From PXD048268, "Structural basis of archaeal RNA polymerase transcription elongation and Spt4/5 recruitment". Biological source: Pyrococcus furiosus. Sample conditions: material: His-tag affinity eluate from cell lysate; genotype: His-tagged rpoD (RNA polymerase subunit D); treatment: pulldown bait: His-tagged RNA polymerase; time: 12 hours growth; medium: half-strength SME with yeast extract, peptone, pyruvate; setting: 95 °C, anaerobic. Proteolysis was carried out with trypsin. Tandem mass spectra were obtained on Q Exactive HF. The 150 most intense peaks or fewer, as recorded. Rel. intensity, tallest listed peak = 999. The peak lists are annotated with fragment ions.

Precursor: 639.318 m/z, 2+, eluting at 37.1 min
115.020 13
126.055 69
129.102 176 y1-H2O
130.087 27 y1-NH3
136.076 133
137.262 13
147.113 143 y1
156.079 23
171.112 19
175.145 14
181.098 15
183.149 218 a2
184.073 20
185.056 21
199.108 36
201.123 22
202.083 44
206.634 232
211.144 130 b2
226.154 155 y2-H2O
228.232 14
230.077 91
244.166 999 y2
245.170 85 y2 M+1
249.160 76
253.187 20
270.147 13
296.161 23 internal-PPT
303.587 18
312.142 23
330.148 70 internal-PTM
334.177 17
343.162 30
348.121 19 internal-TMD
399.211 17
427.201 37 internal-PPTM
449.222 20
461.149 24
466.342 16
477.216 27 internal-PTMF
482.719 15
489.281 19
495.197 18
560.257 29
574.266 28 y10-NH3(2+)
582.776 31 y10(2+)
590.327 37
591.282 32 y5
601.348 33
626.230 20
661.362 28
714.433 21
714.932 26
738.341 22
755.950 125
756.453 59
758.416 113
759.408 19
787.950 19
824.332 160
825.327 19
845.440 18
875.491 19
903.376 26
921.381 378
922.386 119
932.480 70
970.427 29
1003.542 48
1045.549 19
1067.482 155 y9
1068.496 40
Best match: IPPTMFTMDPK
Probability: 99%
Other possibilities: n/a
PTMs: none; Elemental formula: C58H92N12O16S2; Theoretical neutral mass: 1276.6196 Da; Share of listed intensity explained: 48%; Cleavages seen: 5 of 10; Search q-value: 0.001; Protein: DNA-directed RNA polymerase subunit Rpo7 (rpo7, Q8U439); Position in protein: 13-23; Neutral mass: 1276.621 Da; Residues whose order the peaks leave open: P3-F6, T7-D9